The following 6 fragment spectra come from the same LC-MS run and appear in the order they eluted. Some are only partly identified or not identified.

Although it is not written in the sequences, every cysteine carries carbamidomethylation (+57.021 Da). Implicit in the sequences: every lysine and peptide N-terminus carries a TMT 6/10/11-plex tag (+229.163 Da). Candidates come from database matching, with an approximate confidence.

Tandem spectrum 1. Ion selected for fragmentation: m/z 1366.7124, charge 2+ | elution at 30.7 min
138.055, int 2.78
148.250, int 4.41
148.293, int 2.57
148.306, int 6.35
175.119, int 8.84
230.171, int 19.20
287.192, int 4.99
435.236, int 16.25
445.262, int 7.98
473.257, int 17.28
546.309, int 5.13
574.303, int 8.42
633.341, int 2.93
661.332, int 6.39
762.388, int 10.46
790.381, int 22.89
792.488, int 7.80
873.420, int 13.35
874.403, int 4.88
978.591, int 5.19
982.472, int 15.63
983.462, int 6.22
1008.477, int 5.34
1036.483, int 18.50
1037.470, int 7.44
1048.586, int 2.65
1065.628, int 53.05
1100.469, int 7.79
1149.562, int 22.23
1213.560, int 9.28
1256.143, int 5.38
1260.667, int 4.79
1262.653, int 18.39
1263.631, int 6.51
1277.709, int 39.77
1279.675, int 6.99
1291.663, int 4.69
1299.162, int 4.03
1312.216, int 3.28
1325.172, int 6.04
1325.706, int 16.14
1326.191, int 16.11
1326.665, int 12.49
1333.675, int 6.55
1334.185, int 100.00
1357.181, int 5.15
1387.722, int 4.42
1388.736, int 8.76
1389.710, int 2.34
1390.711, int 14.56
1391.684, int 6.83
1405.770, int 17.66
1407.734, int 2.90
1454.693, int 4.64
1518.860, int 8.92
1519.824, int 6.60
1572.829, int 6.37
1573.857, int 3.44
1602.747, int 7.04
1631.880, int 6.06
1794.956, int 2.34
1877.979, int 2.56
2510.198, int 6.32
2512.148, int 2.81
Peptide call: GGETSEM[Oxidation]YLIQPDSSVKPYR picked at isotope +1 (very high, 99%)
Labelled peaks:
138.055, int 2.78 ?
148.250, int 4.41 ?
148.293, int 2.57 ?
148.306, int 6.35 ?
175.119, int 8.84 y1
230.171, int 19.20 whole tag
287.192, int 4.99 b1
435.236, int 16.25 y3
445.262, int 7.98 a3
473.257, int 17.28 b3
546.309, int 5.13 a4
574.303, int 8.42 b4
633.341, int 2.93 a5
661.332, int 6.39 b5
762.388, int 10.46 a6
790.381, int 22.89 b6
792.488, int 7.80 y4
873.420, int 13.35 b7-CH4SO
874.403, int 4.88 ?
978.591, int 5.19 y6
982.472, int 15.63 ?
983.462, int 6.22 ?
1008.477, int 5.34 ?
1036.483, int 18.50 b8-CH4SO
1037.470, int 7.44 ?
1048.586, int 2.65 y7-NH3
1065.628, int 53.05 y7
1100.469, int 7.79 b8
1149.562, int 22.23 b9-CH4SO
1213.560, int 9.28 b9
1256.143, int 5.38 ?
1260.667, int 4.79 y9-NH3
1262.653, int 18.39 b10-CH4SO
1263.631, int 6.51 ?
1277.709, int 39.77 y9
1279.675, int 6.99 ?
1291.663, int 4.69 ?
1299.162, int 4.03 ?
1312.216, int 3.28 ?
1325.172, int 6.04 ?
1325.706, int 16.14 ?
1326.191, int 16.11 ?
1326.665, int 12.49 b10
1333.675, int 6.55 ?
1334.185, int 100.00 ?
1357.181, int 5.15 precursor-H2O(2+)
1387.722, int 4.42 ?
1388.736, int 8.76 y10-NH3
1389.710, int 2.34 ?
1390.711, int 14.56 b11-CH4SO
1391.684, int 6.83 ?
1405.770, int 17.66 y10
1407.734, int 2.90 ?
1454.693, int 4.64 b11
1518.860, int 8.92 y11
1519.824, int 6.60 ?
1572.829, int 6.37 ?
1573.857, int 3.44 ?
1602.747, int 7.04 ?
1631.880, int 6.06 ?
1794.956, int 2.34 ?
1877.979, int 2.56 ?
2510.198, int 6.32 ?
2512.148, int 2.81 ?

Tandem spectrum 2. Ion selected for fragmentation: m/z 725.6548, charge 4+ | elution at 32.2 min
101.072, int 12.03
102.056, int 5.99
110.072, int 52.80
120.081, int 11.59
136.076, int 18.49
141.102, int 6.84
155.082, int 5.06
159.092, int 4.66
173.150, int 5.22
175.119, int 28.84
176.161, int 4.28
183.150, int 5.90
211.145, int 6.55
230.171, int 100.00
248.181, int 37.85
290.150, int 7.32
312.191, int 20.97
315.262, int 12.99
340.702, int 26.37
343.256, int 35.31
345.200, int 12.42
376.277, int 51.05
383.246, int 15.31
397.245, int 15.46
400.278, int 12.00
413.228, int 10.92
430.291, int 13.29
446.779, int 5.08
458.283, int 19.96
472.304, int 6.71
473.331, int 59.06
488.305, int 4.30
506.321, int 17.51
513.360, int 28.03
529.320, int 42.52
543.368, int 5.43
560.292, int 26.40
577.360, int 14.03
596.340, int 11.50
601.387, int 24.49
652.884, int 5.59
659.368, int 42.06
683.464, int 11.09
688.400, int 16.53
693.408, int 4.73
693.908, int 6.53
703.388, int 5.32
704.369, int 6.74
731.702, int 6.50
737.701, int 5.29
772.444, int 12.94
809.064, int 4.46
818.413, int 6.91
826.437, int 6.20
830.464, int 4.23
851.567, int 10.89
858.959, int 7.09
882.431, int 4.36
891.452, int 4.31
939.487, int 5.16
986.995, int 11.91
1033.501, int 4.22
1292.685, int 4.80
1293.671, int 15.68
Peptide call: RSPEAPQPVIAM[Oxidation]EEPAVPAPLPK picked at isotope +1 (moderate, 65%) or something unlisted (very low, 35%)
Labelled peaks:
101.072, int 12.03 imm. Q
102.056, int 5.99 imm. E
110.072, int 52.80 ?
120.081, int 11.59 ?
136.076, int 18.49 ?
141.102, int 6.84 ?
155.082, int 5.06 ?
159.092, int 4.66 ?
173.150, int 5.22 ?
175.119, int 28.84 ?
176.161, int 4.28 ?
183.150, int 5.90 ?
211.145, int 6.55 ?
230.171, int 100.00 whole tag
248.181, int 37.85 ?
290.150, int 7.32 ?
312.191, int 20.97 ?
315.262, int 12.99 ?
340.702, int 26.37 ?
343.256, int 35.31 ?
345.200, int 12.42 ?
376.277, int 51.05 y1
383.246, int 15.31 ?
397.245, int 15.46 ?
400.278, int 12.00 ?
413.228, int 10.92 ?
430.291, int 13.29 ?
446.779, int 5.08 ?
458.283, int 19.96 ?
472.304, int 6.71 ?
473.331, int 59.06 y2
488.305, int 4.30 ?
506.321, int 17.51 ?
513.360, int 28.03 ?
529.320, int 42.52 ?
543.368, int 5.43 ?
560.292, int 26.40 ?
577.360, int 14.03 ?
596.340, int 11.50 b9(2+)
601.387, int 24.49 ?
652.884, int 5.59 b10(2+)
659.368, int 42.06 ?
683.464, int 11.09 y4
688.400, int 16.53 b11(2+)
693.408, int 4.73 ?
693.908, int 6.53 ?
703.388, int 5.32 ?
704.369, int 6.74 ?
731.702, int 6.50 ?
737.701, int 5.29 ?
772.444, int 12.94 ?
809.064, int 4.46 ?
818.413, int 6.91 ?
826.437, int 6.20 b13(2+)
830.464, int 4.23 ?
851.567, int 10.89 y6
858.959, int 7.09 ?
882.431, int 4.36 ?
891.452, int 4.31 ?
939.487, int 5.16 b15(2+)
986.995, int 11.91 ?
1033.501, int 4.22 ?
1292.685, int 4.80 ?
1293.671, int 15.68 ?

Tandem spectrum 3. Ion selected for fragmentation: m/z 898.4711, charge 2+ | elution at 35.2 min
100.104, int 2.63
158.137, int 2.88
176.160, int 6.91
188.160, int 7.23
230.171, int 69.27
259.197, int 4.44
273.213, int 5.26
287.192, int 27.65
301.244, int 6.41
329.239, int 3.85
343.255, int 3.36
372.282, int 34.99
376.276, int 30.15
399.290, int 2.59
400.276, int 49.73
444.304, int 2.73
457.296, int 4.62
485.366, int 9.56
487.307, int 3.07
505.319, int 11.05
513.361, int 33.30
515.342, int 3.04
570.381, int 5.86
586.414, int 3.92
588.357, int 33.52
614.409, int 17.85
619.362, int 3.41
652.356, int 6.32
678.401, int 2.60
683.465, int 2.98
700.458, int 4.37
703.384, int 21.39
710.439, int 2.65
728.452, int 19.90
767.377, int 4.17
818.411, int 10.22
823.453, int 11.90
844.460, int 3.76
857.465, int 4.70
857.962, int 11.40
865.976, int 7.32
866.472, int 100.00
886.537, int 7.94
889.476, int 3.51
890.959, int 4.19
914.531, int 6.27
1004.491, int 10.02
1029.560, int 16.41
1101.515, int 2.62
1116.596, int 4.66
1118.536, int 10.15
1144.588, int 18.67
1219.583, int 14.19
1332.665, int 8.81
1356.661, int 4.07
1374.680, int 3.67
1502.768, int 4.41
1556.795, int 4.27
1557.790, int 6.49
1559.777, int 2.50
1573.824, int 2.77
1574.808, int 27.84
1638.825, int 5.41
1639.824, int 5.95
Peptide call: GIITNWDDM[Oxidation]EK (very high, 99%)
Labelled peaks:
100.104, int 2.63 ?
158.137, int 2.88 ?
176.160, int 6.91 ?
188.160, int 7.23 ?
230.171, int 69.27 whole tag
259.197, int 4.44 a1
273.213, int 5.26 ?
287.192, int 27.65 b1
301.244, int 6.41 ?
329.239, int 3.85 ?
343.255, int 3.36 ?
372.282, int 34.99 a2
376.276, int 30.15 y1
399.290, int 2.59 ?
400.276, int 49.73 b2
444.304, int 2.73 ?
457.296, int 4.62 ?
485.366, int 9.56 a3
487.307, int 3.07 y2-H2O
505.319, int 11.05 y2
513.361, int 33.30 b3
515.342, int 3.04 ?
570.381, int 5.86 ?
586.414, int 3.92 a4
588.357, int 33.52 y3-CH4SO
614.409, int 17.85 b4
619.362, int 3.41 ?
652.356, int 6.32 y3
678.401, int 2.60 ?
683.465, int 2.98 ?
700.458, int 4.37 a5
703.384, int 21.39 y4-CH4SO
710.439, int 2.65 b5-H2O
728.452, int 19.90 b5
767.377, int 4.17 y4
818.411, int 10.22 y5-CH4SO
823.453, int 11.90 ?
844.460, int 3.76 ?
857.465, int 4.70 ?
857.962, int 11.40 ?
865.976, int 7.32 ?
866.472, int 100.00 precursor-CH4SO(2+)
886.537, int 7.94 a6
889.476, int 3.51 ?
890.959, int 4.19 ?
914.531, int 6.27 b6
1004.491, int 10.02 y6-CH4SO
1029.560, int 16.41 b7
1101.515, int 2.62 ?
1116.596, int 4.66 a8
1118.536, int 10.15 y7-CH4SO
1144.588, int 18.67 b8
1219.583, int 14.19 y8-CH4SO
1332.665, int 8.81 y9-CH4SO
1356.661, int 4.07 b10-CH4SO
1374.680, int 3.67 ?
1502.768, int 4.41 ?
1556.795, int 4.27 ?
1557.790, int 6.49 ?
1559.777, int 2.50 ?
1573.824, int 2.77 ?
1574.808, int 27.84 ?
1638.825, int 5.41 ?
1639.824, int 5.95 ?

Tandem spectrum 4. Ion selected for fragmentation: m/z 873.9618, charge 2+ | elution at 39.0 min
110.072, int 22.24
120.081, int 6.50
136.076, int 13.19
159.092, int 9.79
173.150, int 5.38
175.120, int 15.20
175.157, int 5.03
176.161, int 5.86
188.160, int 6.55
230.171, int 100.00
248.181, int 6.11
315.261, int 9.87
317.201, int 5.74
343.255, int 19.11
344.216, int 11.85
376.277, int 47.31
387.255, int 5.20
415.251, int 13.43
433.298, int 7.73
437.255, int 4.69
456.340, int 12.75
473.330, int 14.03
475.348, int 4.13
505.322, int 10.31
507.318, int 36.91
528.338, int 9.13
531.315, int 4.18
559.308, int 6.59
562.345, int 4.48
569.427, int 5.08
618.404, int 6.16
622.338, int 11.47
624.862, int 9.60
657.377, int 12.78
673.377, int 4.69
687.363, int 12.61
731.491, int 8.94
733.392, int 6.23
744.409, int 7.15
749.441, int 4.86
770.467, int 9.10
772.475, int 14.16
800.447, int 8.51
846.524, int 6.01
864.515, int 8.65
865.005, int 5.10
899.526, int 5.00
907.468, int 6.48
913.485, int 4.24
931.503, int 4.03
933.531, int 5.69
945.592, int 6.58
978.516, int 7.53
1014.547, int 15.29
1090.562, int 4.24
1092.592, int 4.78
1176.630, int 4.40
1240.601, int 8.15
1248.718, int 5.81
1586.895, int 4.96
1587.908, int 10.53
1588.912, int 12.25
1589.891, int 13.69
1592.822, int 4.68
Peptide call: NALESYAFN[Deamidated]MK (very high, 99%)
Labelled peaks:
110.072, int 22.24 ?
120.081, int 6.50 imm. F
136.076, int 13.19 imm. Y
159.092, int 9.79 ?
173.150, int 5.38 ?
175.120, int 15.20 ?
175.157, int 5.03 ?
176.161, int 5.86 ?
188.160, int 6.55 ?
230.171, int 100.00 whole tag
248.181, int 6.11 ?
315.261, int 9.87 ?
317.201, int 5.74 ?
343.255, int 19.11 ?
344.216, int 11.85 b1
376.277, int 47.31 y1
387.255, int 5.20 a2
415.251, int 13.43 b2
433.298, int 7.73 ?
437.255, int 4.69 ?
456.340, int 12.75 ?
473.330, int 14.03 ?
475.348, int 4.13 ?
505.322, int 10.31 ?
507.318, int 36.91 y2
528.338, int 9.13 b3
531.315, int 4.18 ?
559.308, int 6.59 ?
562.345, int 4.48 ?
569.427, int 5.08 ?
618.404, int 6.16 ?
622.338, int 11.47 y3
624.862, int 9.60 ?
657.377, int 12.78 b4
673.377, int 4.69 ?
687.363, int 12.61 ?
731.491, int 8.94 ?
733.392, int 6.23 ?
744.409, int 7.15 b5
749.441, int 4.86 ?
770.467, int 9.10 ?
772.475, int 14.16 ?
800.447, int 8.51 ?
846.524, int 6.01 ?
864.515, int 8.65 ?
865.005, int 5.10 ?
899.526, int 5.00 ?
907.468, int 6.48 b6
913.485, int 4.24 ?
931.503, int 4.03 ?
933.531, int 5.69 ?
945.592, int 6.58 ?
978.516, int 7.53 b7
1014.547, int 15.29 ?
1090.562, int 4.24 y7
1092.592, int 4.78 ?
1176.630, int 4.40 ?
1240.601, int 8.15 b9
1248.718, int 5.81 ?
1586.895, int 4.96 ?
1587.908, int 10.53 ?
1588.912, int 12.25 ?
1589.891, int 13.69 ?
1592.822, int 4.68 ?

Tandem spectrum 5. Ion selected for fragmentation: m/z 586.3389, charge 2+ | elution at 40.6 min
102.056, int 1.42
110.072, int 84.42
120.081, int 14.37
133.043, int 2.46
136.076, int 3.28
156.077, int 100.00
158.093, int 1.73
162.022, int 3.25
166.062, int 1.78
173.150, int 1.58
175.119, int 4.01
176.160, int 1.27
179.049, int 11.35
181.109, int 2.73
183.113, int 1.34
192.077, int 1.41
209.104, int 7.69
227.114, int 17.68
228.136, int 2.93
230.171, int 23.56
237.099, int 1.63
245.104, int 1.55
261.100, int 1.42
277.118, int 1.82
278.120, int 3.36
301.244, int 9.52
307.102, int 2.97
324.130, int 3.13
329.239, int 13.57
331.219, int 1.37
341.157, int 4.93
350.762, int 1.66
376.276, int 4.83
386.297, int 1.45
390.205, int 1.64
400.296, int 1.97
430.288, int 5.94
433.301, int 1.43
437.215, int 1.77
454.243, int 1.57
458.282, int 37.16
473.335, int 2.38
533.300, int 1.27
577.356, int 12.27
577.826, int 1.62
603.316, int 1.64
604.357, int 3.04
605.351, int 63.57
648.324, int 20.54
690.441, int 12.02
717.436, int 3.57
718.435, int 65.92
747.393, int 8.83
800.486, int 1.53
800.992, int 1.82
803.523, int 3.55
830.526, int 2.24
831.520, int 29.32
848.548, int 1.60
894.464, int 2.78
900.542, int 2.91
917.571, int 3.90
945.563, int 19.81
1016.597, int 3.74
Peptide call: VEFLLNAH (very high, 99%)
Labelled peaks:
102.056, int 1.42 imm. E
110.072, int 84.42 imm. H
120.081, int 14.37 imm. F
133.043, int 2.46 ?
136.076, int 3.28 ?
156.077, int 100.00 y1
158.093, int 1.73 ?
162.022, int 3.25 ?
166.062, int 1.78 ?
173.150, int 1.58 ?
175.119, int 4.01 ?
176.160, int 1.27 ?
179.049, int 11.35 ?
181.109, int 2.73 ?
183.113, int 1.34 ?
192.077, int 1.41 ?
209.104, int 7.69 y2-H2O
227.114, int 17.68 y2
228.136, int 2.93 LN internal
230.171, int 23.56 whole tag
237.099, int 1.63 ?
245.104, int 1.55 ?
261.100, int 1.42 ?
277.118, int 1.82 EF internal
278.120, int 3.36 ?
301.244, int 9.52 a1
307.102, int 2.97 ?
324.130, int 3.13 y3-NH3
329.239, int 13.57 b1
331.219, int 1.37 ?
341.157, int 4.93 y3
350.762, int 1.66 ?
376.276, int 4.83 ?
386.297, int 1.45 ?
390.205, int 1.64 EFL internal
400.296, int 1.97 ?
430.288, int 5.94 a2
433.301, int 1.43 ?
437.215, int 1.77 y4-NH3
454.243, int 1.57 y4
458.282, int 37.16 b2
473.335, int 2.38 ?
533.300, int 1.27 ?
577.356, int 12.27 a3
577.826, int 1.62 precursor-NH3(2+)
603.316, int 1.64 ?
604.357, int 3.04 ?
605.351, int 63.57 b3
648.324, int 20.54 ?
690.441, int 12.02 a4
717.436, int 3.57 ?
718.435, int 65.92 b4
747.393, int 8.83 ?
800.486, int 1.53 ?
800.992, int 1.82 ?
803.523, int 3.55 a5
830.526, int 2.24 ?
831.520, int 29.32 b5
848.548, int 1.60 ?
894.464, int 2.78 ?
900.542, int 2.91 ?
917.571, int 3.90 a6
945.563, int 19.81 b6
1016.597, int 3.74 b7

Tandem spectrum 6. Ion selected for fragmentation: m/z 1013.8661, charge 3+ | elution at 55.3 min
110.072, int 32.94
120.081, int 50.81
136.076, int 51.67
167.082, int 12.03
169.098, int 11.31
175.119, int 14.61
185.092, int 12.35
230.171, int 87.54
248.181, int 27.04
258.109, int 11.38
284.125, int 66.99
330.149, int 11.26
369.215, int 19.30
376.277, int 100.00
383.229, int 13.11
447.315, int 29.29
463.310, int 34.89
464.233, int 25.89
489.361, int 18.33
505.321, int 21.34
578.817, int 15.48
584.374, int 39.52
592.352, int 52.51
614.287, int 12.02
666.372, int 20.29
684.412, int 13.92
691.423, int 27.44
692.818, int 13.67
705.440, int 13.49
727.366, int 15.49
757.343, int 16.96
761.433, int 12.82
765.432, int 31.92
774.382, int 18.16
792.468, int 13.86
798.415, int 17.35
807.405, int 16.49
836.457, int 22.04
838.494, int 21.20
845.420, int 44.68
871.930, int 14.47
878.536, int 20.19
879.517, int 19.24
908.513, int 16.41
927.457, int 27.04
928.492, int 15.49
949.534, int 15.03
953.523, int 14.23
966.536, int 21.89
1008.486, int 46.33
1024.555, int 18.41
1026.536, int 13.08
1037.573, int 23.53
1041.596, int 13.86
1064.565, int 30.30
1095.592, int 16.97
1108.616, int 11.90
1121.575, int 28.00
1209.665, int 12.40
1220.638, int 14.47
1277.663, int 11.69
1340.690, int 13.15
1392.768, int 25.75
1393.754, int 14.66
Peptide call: LCYVALDFEQEMATVASSSSLEK picked at isotope +3 (high, 85%) or something unlisted (very low, 15%)
Labelled peaks:
110.072, int 32.94 ?
120.081, int 50.81 imm. F
136.076, int 51.67 imm. Y
167.082, int 12.03 ?
169.098, int 11.31 ?
175.119, int 14.61 ?
185.092, int 12.35 ?
230.171, int 87.54 whole tag
248.181, int 27.04 ?
258.109, int 11.38 ?
284.125, int 66.99 ?
330.149, int 11.26 ?
369.215, int 19.30 ?
376.277, int 100.00 y1
383.229, int 13.11 ?
447.315, int 29.29 ?
463.310, int 34.89 ?
464.233, int 25.89 ?
489.361, int 18.33 ?
505.321, int 21.34 y2
578.817, int 15.48 ?
584.374, int 39.52 ?
592.352, int 52.51 ?
614.287, int 12.02 ?
666.372, int 20.29 ?
684.412, int 13.92 ?
691.423, int 27.44 ?
692.818, int 13.67 ?
705.440, int 13.49 y4
727.366, int 15.49 ?
757.343, int 16.96 ?
761.433, int 12.82 ?
765.432, int 31.92 ?
774.382, int 18.16 ?
792.468, int 13.86 y5
798.415, int 17.35 ?
807.405, int 16.49 ?
836.457, int 22.04 b5
838.494, int 21.20 ?
845.420, int 44.68 y21(3+)
871.930, int 14.47 ?
878.536, int 20.19 ?
879.517, int 19.24 ?
908.513, int 16.41 ?
927.457, int 27.04 ?
928.492, int 15.49 ?
949.534, int 15.03 b6
953.523, int 14.23 ?
966.536, int 21.89 y7
1008.486, int 46.33 ?
1024.555, int 18.41 ?
1026.536, int 13.08 ?
1037.573, int 23.53 y8
1041.596, int 13.86 ?
1064.565, int 30.30 b7
1095.592, int 16.97 ?
1108.616, int 11.90 ?
1121.575, int 28.00 ?
1209.665, int 12.40 ?
1220.638, int 14.47 ?
1277.663, int 11.69 ?
1340.690, int 13.15 b9
1392.768, int 25.75 ?
1393.754, int 14.66 ?

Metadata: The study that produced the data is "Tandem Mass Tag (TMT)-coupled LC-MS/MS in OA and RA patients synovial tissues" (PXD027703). The sample derives from Homo sapiens. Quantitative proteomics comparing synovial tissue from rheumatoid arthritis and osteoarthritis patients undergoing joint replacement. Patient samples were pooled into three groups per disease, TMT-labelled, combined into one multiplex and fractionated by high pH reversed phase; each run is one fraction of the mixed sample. Synovial tissue lysed in SDT buffer (SDS, Tris, DTT), trypsin digestion, TMT labelling, high pH reversed-phase fractionation into fractions, LC-MS/MS on Q Exactive. Experimental condition: run type: fraction series; material: synovial tissue; mixed groups: rheumatoid arthritis pools and osteoarthritis pools; extract: high pH reversed-phase peptide fraction. The digest was prepared with trypsin. Which instrument and fragmentation? Q Exactive and HCD.